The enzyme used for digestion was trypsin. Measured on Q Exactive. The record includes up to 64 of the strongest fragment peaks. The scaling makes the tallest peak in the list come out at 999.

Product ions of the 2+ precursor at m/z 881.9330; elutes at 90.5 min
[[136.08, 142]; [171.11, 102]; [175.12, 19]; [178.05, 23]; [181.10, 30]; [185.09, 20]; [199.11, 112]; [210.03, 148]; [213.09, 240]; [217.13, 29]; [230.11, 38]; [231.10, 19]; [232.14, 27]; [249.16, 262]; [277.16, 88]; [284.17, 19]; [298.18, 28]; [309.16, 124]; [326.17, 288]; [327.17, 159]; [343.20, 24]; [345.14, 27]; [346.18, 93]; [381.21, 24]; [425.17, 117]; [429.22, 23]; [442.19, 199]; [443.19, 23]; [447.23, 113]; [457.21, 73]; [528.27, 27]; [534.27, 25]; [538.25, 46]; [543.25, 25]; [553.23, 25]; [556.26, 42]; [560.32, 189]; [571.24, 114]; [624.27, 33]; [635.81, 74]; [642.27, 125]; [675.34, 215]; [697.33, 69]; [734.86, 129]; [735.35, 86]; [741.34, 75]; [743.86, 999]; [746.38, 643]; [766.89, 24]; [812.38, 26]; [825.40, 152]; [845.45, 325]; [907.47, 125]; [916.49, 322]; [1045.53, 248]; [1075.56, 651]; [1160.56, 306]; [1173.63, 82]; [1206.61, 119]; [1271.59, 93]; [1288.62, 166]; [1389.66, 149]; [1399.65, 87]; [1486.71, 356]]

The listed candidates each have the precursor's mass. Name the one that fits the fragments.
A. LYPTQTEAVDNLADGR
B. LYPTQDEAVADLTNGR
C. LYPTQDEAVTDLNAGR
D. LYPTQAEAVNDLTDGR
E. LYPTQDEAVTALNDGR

B fits best. Looking at matched b and y ions, we get 9 for A, 17 for B, 13 for C, 9 for D and 13 for E.

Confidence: 0.99
Fragment annotation:
  136.08 Y immonium
  171.11 internal AV
  175.12 y1
  181.10 internal PT-18
  199.11 internal PT
  230.11 internal TQ
  232.14 y2
  249.16 a2
  277.16 b2
  309.16 internal PTQ-18
  327.17 internal PTQ
  345.14 internal TQD
  346.18 y3
  429.22 y4-18
  442.19 internal PTQD
  447.23 y4
  560.32 y5
  635.81 y12-18(2+)
  642.27 internal PTQDEA
  675.34 y6
  734.86 y14-18(2+)
  735.35 y14-17(2+)
  743.86 y14(2+)
  746.38 y7
  825.40 y15(2+)
  845.45 y8
  916.49 y9
  1045.53 y10
  1160.56 y11
  1271.59 y12-17
  1288.62 y12
  1389.66 y13
  1486.71 y14
Further peaks fit a co-eluting peptide: ETPDLMPAPIYYSHK/2 at m/z 881.43, with b2 231.10, y2 284.17, y4 534.27, b5 556.26, y5 697.33, y7 907.47, y9 1075.56, y10 1206.61